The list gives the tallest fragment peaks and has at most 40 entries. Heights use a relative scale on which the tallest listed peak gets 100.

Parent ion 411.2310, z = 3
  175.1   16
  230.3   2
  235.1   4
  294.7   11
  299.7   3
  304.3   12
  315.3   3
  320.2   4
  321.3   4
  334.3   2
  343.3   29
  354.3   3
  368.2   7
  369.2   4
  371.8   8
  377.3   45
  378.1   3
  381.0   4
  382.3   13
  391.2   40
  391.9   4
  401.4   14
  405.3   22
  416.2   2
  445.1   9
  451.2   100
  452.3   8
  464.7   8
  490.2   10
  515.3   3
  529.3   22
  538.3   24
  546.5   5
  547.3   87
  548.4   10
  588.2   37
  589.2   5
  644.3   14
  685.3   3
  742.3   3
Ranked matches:
- [+229.1629]-LFGPHFER: very high, 99%
Formula: C56[13C]4H87N14[15N]O13; Calculated mass: 1230.6712 Da; Mass error: -0.0 ppm; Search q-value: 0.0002; Residues whose order the peaks leave open: none
Assigned peaks:
* 451.2 = y3
* 547.3 = b3
* 391.2 = b5^2+
* 588.2 = y4
* 343.3 = b1 or y5^2+
* 405.3 = parent-18^3+
* 529.3 = b7^2+ or b3-18
* 175.1 = y1
* 644.3 = b4
* 382.3 = b5-18^2+
* 304.3 = y2
* 294.7 = y4^2+
* 490.2 = b2
* 548.4 = b3 iso1
* 445.1 = y7^2+
* 371.8 = y6^2+
* 464.7 = b6^2+
* 452.3 = y3 iso1
* 589.2 = y4 iso1
* 742.3 = y6
* 685.3 = y5
* 315.3 = a1

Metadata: Species of origin: Paratrimastix pyriformis. Sample conditions: material: cells; tmt channels: differential centrifugation subcellular fractions (LOPIT). Enzymatic digestion was performed using trypsin. The instrument in this experiment was Orbitrap Fusion; ions were fragmented by CID. Fragment m/z values are accurate only to about 0.5.